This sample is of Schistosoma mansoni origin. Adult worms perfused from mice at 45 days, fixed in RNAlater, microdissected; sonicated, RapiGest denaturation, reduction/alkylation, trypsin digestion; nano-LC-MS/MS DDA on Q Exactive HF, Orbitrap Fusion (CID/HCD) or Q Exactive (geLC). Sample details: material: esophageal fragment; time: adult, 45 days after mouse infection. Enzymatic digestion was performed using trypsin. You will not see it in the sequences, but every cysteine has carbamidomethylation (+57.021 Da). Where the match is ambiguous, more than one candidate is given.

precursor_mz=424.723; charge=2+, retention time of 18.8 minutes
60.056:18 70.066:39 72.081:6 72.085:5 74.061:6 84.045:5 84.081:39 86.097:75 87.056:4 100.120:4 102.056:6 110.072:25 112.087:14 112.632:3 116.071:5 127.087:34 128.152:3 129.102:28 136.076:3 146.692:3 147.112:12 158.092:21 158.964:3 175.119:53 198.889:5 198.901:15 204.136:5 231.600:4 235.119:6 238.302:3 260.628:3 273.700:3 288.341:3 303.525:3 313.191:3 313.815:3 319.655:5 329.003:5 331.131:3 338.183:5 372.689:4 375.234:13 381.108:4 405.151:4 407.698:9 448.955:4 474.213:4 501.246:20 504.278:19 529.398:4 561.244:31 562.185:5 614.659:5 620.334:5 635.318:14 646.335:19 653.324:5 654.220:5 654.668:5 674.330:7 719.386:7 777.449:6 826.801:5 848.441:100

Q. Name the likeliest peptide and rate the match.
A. EMRGSLR
How sure: very likely

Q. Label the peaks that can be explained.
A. {"y1": 175.119, "y3": 375.234, "b4": 474.213, "b5": 561.244, "b6": 674.330, "y1-NH3": 158.092, "a1": 102.056, "a6": 646.335, "precursor": 848.441, "Imm-E-H2O": 84.045, "Imm-L/I": 86.097, "Imm-R-NH3": 112.087}